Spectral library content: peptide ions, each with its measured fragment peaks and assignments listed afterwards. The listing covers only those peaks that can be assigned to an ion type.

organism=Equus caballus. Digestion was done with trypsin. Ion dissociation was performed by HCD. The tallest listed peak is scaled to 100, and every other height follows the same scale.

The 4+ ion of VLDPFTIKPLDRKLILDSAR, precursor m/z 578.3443
<pre>
175.119 [28%] "y1+"
185.092 [20%] "int. DP-CO"
185.165 [76%] "a2+"
213.086 [18%] "int. DP"
213.159 [18%] "b2+"
217.133 [35%] "int. PF-CO"
245.128 [23%] "int. PF"
333.188 [56%] "y3+"
346.176 [24%] "int. PFT"
360.155 [8%] "int. DPF"
536.337 [20%] "y9++"
561.295 [9%] "y5+"
629.378 [20%] "y16+++"
661.731 [46%] "y17+++"
674.384 [9%] "y6+"
690.409 [10%] "y12-NH3++"
698.917 [100%] "y12++"
700.070 [10%] "y18+++"
762.964 [49%] "y13++"
819.510 [37%] "y14++"
870.030 [63%] "y15++"
915.563 [9%] "y8+"
943.565 [21%] "y16++"
944.066 [30%] "y16++ 13C"
992.091 [10%] "y17++"
</pre>
Confidence: very strong

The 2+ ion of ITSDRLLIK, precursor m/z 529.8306
<pre>
147.113 [54%] "y1+"
187.144 [100%] "a2+"
197.128 [17%] "b2-H2O+"
215.139 [45%] "b2+"
260.197 [15%] "y2+"
359.166 [6%] "int. SDR"
473.291 [14%] "y8++"
573.298 [25%] "b5+"
642.470 [13%] "y5+"
658.386 [15%] "a6+"
686.384 [40%] "b6+"
771.473 [43%] "a7+"
799.468 [79%] "b7+"
844.533 [65%] "y7+"
884.558 [30%] "a8+"
912.554 [26%] "b8+"
927.563 [6%] "y8-H2O+"
928.545 [14%] "y8-NH3+"
945.575 [85%] "y8+"
</pre>
Confidence: very strong